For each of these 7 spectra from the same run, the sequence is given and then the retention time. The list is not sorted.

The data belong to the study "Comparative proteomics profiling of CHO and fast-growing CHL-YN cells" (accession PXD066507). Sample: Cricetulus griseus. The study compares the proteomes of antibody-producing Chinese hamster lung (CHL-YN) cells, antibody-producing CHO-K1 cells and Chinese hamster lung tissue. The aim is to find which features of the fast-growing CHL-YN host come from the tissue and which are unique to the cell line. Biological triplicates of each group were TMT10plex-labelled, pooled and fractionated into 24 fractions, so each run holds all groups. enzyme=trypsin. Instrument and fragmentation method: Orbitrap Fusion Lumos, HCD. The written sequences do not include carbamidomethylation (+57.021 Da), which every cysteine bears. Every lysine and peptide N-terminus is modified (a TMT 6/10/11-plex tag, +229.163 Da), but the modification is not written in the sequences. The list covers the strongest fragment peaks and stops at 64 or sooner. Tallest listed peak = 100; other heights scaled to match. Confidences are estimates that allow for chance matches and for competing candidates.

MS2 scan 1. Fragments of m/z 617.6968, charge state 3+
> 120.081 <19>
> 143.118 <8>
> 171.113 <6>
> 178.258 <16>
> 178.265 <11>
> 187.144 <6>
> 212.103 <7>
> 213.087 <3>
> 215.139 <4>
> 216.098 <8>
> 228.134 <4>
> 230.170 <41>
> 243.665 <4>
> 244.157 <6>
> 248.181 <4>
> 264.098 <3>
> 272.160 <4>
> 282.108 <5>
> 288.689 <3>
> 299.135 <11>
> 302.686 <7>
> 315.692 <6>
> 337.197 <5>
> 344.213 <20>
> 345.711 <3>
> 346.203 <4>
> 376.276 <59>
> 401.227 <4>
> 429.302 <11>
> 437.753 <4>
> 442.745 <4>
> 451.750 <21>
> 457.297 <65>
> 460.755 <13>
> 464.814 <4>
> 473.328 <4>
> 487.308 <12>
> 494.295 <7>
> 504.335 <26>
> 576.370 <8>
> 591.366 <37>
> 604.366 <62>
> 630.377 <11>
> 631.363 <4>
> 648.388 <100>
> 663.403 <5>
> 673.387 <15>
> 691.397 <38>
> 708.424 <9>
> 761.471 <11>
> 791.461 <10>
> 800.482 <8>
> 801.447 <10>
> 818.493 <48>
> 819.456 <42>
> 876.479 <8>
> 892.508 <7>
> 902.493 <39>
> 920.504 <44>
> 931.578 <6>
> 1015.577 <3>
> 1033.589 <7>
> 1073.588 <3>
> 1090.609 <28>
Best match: NLFSQTLGLGSQK
How sure: firm, 99%
Also possible: none
What each peak is: [(376.276, "y1"), (504.335, "y2"), (591.366, "y3"), (648.388, "y4"), (761.471, "y5"), (818.493, "y6"), (931.578, "y7"), (344.213, "b1"), (457.297, "b2"), (604.366, "b3"), (691.397, "b4"), (819.456, "b5"), (920.504, "b6"), (1033.589, "b7"), (1090.609, "b8"), (487.308, "y2-NH3"), (244.157, "y2-NH3^2+"), (630.377, "y4-H2O"), (631.363, "y4-NH3"), (315.692, "y4-H2O^2+"), (800.482, "y6-H2O"), (673.387, "b4-H2O"), (801.447, "b5-H2O"), (902.493, "b6-H2O"), (1015.577, "b7-H2O"), (1073.588, "b8-NH3"), (429.302, "a2"), (576.370, "a3"), (663.403, "a4"), (791.461, "a5"), (892.508, "a6"), (143.118, "internal LG-CO"), (171.113, "internal LG"), (187.144, "internal TL-CO"), (215.139, "internal TL"), (216.098, "internal SQ"), (228.134, "internal GLG"), (272.160, "internal TLG"), (120.081, "immonium F"), (230.170, "tag ion")]
Retention time: 66.5 min

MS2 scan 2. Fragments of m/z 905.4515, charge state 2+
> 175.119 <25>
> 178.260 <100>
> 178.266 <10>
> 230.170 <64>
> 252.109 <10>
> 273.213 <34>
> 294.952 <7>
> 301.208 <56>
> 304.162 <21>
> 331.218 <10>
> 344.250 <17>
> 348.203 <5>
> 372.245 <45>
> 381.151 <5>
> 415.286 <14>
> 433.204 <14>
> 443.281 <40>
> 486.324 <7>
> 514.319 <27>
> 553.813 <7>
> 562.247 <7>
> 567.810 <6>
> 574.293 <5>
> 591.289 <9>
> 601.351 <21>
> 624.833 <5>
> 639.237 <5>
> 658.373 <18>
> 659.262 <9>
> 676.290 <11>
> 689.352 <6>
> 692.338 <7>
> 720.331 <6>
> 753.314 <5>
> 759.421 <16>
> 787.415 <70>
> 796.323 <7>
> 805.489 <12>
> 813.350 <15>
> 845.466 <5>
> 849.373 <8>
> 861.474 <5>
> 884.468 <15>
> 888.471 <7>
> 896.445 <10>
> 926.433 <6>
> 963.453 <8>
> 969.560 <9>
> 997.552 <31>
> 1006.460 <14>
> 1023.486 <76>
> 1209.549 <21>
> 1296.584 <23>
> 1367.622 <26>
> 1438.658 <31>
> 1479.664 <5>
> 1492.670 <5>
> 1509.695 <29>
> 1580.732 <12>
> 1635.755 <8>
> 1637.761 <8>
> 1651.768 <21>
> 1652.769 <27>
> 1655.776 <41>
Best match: AAAASGEPLHNEEER
How sure: firm, 99%
Also possible: none
What each peak is: [(175.119, "y1"), (304.162, "y2"), (433.204, "y3"), (562.247, "y4"), (676.290, "y5"), (813.350, "y6"), (926.433, "y7"), (1023.486, "y8"), (1209.549, "y10"), (1296.584, "y11"), (1367.622, "y12"), (1438.658, "y13"), (1509.695, "y14"), (301.208, "b1"), (372.245, "b2"), (443.281, "b3"), (514.319, "b4"), (601.351, "b5"), (658.373, "b6"), (787.415, "b7"), (884.468, "b8"), (997.552, "b9"), (567.810, "b10^2+"), (624.833, "b11^2+"), (689.352, "b12^2+"), (659.262, "y5-NH3"), (796.323, "y6-NH3"), (1006.460, "y8-NH3"), (1492.670, "y14-NH3"), (273.213, "a1"), (344.250, "a2"), (415.286, "a3"), (486.324, "a4"), (759.421, "a7"), (969.560, "a9"), (896.445, "prec-H2O^2+"), (252.109, "internal HN"), (348.203, "internal PLH"), (381.151, "internal HNE"), (591.289, "internal PLHNE"), (720.331, "internal PLHNEE"), (230.170, "tag ion")]
Retention time: 26.4 min

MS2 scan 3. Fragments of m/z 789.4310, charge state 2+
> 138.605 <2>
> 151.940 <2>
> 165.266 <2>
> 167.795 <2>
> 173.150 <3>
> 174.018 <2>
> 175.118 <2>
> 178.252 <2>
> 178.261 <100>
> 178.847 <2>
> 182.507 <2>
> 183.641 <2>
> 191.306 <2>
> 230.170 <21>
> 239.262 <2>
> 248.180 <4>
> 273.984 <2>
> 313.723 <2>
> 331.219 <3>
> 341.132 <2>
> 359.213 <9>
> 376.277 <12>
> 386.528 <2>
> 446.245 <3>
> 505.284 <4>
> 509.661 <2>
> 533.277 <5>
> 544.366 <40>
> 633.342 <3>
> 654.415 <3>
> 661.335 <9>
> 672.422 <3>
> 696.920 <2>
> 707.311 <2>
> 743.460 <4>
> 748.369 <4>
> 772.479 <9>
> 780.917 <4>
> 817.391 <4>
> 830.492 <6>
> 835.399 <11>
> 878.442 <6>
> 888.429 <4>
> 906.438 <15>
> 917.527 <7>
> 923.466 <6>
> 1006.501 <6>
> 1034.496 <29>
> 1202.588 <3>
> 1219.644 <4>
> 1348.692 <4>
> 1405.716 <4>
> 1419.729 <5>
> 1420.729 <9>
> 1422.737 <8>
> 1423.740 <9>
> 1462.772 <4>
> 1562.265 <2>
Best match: ESSQSSAQPAK
How sure: firm, 99%
Also possible: none
What each peak is: [(376.277, "y1"), (544.366, "y3"), (672.422, "y4"), (743.460, "y5"), (830.492, "y6"), (917.527, "y7"), (1219.644, "y10"), (359.213, "b1"), (446.245, "b2"), (533.277, "b3"), (661.335, "b4"), (748.369, "b5"), (835.399, "b6"), (906.438, "b7"), (1034.496, "b8"), (1202.588, "b10"), (654.415, "y4-H2O"), (817.391, "b6-H2O"), (888.429, "b7-H2O"), (331.219, "a1"), (505.284, "a3"), (633.342, "a4"), (878.442, "a7"), (1006.501, "a8"), (780.917, "prec-NH3^2+"), (230.170, "tag ion")]
Retention time: 22.2 min

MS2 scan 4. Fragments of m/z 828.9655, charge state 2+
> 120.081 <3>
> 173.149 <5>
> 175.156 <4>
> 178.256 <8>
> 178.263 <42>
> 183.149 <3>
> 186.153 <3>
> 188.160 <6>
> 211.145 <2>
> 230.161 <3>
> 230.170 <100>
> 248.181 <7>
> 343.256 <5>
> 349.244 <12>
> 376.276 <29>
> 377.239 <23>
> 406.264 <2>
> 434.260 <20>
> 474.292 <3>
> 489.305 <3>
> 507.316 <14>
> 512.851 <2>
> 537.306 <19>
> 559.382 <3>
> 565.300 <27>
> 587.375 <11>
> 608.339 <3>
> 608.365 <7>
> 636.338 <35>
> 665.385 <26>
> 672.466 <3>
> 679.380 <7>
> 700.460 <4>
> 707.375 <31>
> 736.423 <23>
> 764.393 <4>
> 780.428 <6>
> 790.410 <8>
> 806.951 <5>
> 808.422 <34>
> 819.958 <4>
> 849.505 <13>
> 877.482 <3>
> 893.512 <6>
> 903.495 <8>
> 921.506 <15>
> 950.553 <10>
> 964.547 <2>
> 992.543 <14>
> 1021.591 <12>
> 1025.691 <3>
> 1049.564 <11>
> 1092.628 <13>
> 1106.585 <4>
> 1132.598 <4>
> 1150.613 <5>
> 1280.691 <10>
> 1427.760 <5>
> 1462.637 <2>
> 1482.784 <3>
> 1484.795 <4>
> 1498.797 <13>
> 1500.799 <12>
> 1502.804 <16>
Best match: FGMAATLAGTMK
How sure: firm, 99%
Also possible: none
What each peak is: [(376.276, "y1"), (507.316, "y2"), (608.365, "y3"), (665.385, "y4"), (736.423, "y5"), (849.505, "y6"), (950.553, "y7"), (1021.591, "y8"), (1092.628, "y9"), (1280.691, "y11"), (377.239, "b1"), (434.260, "b2"), (565.300, "b3"), (636.338, "b4"), (707.375, "b5"), (808.422, "b6"), (921.506, "b7"), (992.543, "b8"), (1049.564, "b9"), (1150.613, "b10"), (489.305, "y2-H2O"), (790.410, "b6-H2O"), (903.495, "b7-H2O"), (1132.598, "b10-H2O"), (349.244, "a1"), (406.264, "a2"), (537.306, "a3"), (608.339, "a4"), (679.380, "a5"), (780.428, "a6"), (893.512, "a7"), (964.547, "a8"), (819.958, "prec-H2O^2+"), (120.081, "immonium F"), (230.170, "tag ion")]
Retention time: 67.0 min

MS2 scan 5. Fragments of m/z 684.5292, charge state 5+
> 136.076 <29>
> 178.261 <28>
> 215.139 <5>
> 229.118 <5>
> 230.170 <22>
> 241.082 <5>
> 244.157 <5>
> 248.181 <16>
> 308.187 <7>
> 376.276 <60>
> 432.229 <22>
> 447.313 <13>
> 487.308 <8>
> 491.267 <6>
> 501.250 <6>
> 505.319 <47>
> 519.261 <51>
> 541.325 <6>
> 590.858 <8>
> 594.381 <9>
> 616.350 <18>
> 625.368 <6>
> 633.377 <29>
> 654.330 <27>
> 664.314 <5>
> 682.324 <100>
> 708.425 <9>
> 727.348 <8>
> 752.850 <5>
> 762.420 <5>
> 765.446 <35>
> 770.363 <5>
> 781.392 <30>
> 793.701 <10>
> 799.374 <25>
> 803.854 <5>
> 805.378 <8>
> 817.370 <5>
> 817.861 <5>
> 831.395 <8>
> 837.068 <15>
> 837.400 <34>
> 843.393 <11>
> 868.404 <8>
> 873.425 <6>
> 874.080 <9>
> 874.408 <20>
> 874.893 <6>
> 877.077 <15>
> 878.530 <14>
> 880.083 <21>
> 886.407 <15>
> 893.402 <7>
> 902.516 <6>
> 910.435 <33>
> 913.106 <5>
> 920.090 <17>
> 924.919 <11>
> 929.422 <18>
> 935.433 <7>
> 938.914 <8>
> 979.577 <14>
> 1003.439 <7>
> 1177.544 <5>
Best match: SDSYVELSEYRDQHFRGDNEEQEK
How sure: firm, 99%
Also possible: none
What each peak is: [(376.276, "y1"), (505.319, "y2"), (633.377, "y3"), (762.420, "y4"), (1177.544, "y8"), (873.425, "y12^2+"), (727.348, "y15^3+"), (770.363, "y16^3+"), (799.374, "y17^3+"), (837.068, "y18^3+"), (880.083, "y19^3+"), (913.106, "y20^3+"), (432.229, "b2"), (519.261, "b3"), (682.324, "b4"), (781.392, "b5"), (910.435, "b6"), (837.400, "b12^2+"), (805.378, "b18^3+"), (843.393, "b19^3+"), (886.407, "b20^3+"), (929.422, "b21^3+"), (487.308, "y2-H2O"), (244.157, "y2-H2O^2+"), (616.350, "y3-NH3"), (308.187, "y3-H2O^2+"), (501.250, "b3-H2O"), (664.314, "b4-H2O"), (491.267, "a3"), (654.330, "a4"), (229.118, "internal VE"), (136.076, "immonium Y"), (230.170, "tag ion")]
Retention time: 48.3 min

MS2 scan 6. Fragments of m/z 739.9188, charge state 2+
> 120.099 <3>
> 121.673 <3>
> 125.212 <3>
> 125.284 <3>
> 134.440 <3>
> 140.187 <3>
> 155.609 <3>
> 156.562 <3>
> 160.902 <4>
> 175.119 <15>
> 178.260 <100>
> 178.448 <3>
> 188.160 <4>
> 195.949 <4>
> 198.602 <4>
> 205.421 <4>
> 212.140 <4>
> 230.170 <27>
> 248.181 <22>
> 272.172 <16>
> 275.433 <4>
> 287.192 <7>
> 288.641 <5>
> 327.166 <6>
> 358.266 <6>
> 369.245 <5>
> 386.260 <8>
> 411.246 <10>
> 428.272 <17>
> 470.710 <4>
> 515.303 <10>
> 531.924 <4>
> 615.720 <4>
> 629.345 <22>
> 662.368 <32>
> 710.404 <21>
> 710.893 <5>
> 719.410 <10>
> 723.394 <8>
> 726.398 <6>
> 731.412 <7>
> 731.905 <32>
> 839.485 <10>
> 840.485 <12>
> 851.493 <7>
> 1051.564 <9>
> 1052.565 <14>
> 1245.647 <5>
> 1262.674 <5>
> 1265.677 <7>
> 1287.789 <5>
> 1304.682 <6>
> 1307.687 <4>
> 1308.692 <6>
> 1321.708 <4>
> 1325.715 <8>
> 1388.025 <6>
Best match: GVENPLPDRPR
How sure: firm, 99%
Also possible: none
What each peak is: [(175.119, "y1"), (272.172, "y2"), (428.272, "y3"), (287.192, "b1"), (386.260, "b2"), (515.303, "b3"), (629.345, "b4"), (726.398, "b5"), (839.485, "b6"), (1051.564, "b8"), (411.246, "y3-NH3"), (358.266, "a2"), (230.170, "tag ion")]
Retention time: 36.7 min

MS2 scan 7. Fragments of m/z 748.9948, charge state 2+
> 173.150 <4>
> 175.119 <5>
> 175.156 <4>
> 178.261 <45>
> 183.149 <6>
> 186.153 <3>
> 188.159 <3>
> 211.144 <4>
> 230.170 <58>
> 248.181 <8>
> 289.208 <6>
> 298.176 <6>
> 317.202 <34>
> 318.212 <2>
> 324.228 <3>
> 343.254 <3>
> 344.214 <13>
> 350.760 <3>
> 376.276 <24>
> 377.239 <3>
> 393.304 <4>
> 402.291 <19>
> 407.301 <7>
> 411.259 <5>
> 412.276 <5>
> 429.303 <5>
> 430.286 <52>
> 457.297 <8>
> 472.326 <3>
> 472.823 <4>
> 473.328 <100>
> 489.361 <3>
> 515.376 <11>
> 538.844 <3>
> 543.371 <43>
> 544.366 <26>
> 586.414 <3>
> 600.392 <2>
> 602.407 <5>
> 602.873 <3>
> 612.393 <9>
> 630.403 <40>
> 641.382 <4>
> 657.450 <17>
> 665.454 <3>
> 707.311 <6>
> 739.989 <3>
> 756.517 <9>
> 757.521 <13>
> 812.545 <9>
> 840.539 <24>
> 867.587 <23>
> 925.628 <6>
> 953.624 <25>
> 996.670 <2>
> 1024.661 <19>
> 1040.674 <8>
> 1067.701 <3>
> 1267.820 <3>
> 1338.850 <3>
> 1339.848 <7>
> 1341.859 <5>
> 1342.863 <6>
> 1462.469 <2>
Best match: SLISPILAPK
How sure: firm, 99%
Also possible: none
What each peak is: [(376.276, "y1"), (473.328, "y2"), (544.366, "y3"), (657.450, "y4"), (867.587, "y6"), (1067.701, "y8"), (317.202, "b1"), (430.286, "b2"), (543.371, "b3"), (630.403, "b4"), (840.539, "b6"), (953.624, "b7"), (1024.661, "b8"), (412.276, "b2-H2O"), (612.393, "b4-H2O"), (289.208, "a1"), (402.291, "a2"), (515.376, "a3"), (602.407, "a4"), (812.545, "a6"), (925.628, "a7"), (996.670, "a8"), (739.989, "prec-H2O^2+"), (183.149, "internal PI-CO"), (211.144, "internal PI"), (298.176, "internal ISP"), (324.228, "internal PIL"), (411.259, "internal LISP"), (230.170, "tag ion")]
Retention time: 64.8 min